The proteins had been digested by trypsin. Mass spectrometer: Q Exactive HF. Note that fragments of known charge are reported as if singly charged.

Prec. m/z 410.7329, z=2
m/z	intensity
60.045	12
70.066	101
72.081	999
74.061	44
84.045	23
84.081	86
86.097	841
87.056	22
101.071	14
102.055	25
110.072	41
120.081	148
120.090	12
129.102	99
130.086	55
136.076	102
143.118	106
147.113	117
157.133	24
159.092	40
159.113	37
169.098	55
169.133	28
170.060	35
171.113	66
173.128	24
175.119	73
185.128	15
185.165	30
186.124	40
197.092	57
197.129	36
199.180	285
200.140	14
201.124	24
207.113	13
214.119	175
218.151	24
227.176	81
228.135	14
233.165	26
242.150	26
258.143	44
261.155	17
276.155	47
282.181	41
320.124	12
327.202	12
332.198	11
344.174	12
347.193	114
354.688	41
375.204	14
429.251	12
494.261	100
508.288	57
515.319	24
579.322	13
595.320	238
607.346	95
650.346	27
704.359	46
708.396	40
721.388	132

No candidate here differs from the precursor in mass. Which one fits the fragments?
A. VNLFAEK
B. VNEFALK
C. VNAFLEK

A, which is VNLFAEK. The counts of b and y ions that match are 8 for A, 4 for B and 5 for C.

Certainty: confident
Peak labels:
- immonium V, 72.081
- immonium E-H2O, 84.045
- immonium K-NH3, 84.081
- immonium L/I, 86.097
- immonium N, 87.056
- immonium E, 102.055
- immonium F, 120.081
- y(1)-H2O, 129.102
- y(1)-NH3, 130.086
- y(1), 147.113
- a(2), 186.124
- b(2)-NH3, 197.092
- int(NL-CO), 200.140
- b(2), 214.119
- int(NL), 228.135
- y(2)-H2O, 258.143
- y(2), 276.155
- b(3), 327.202
- int(LFA), 332.198
- y(3), 347.193
- int(NLF), 375.204
- y(4), 494.261
- y(5), 607.346
- y(6)-NH3, 704.359
- y(6), 721.388